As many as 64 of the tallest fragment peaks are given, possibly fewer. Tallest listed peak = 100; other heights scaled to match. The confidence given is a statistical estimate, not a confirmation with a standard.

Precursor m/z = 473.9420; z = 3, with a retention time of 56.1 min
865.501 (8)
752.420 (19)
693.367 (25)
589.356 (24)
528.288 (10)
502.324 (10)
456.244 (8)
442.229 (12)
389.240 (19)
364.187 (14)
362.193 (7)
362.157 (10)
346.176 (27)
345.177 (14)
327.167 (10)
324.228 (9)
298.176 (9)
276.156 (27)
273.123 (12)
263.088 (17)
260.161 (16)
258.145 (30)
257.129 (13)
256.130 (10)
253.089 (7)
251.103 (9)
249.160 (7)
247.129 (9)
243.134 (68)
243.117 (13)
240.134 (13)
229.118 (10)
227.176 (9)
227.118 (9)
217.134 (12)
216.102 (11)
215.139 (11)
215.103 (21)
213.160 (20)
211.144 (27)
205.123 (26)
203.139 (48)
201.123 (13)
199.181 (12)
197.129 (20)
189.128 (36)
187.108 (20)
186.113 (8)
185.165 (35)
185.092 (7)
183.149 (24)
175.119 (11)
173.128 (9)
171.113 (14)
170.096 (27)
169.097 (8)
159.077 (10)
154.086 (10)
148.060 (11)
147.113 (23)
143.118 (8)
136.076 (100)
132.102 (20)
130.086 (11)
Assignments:
y1	147.11
y2	276.16
y3	389.24
y4	502.32
y5	589.36
y6	752.42
y7	865.50
b2	187.11
b3	258.15
b4	345.18
b5	442.23
y1-NH3	130.09
b2-H2O	169.10
b3-H2O	240.13
b4-H2O	327.17
internal-ASP	256.13
internal-SPL	298.18
internal-PLL	324.23
internal-LYS-H2O	346.18
internal-LYS	364.19
Y immonium	136.08
Leading candidate: VSASPLLYSLIEK (99%)
Modifications: none; Theoretical neutral mass: 1418.8021 Da; Precursor mass error: +1.5 ppm; Explained intensity: 37%; Cleavages seen: 11 of 12; Protein's organism: Equus caballus; Neutral mass: 1418.804 Da

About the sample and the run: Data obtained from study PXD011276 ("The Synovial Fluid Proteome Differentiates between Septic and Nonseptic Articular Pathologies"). Sampled organism(s): Equus caballus. Recorded for this sample: material: synovial fluid; health: osteoarthritis; extract: ProteoMiner low-abundance protein enrichment, on-bead tryptic digest. Proteins were cut into peptides with trypsin. Acquisition instrument: Q Exactive.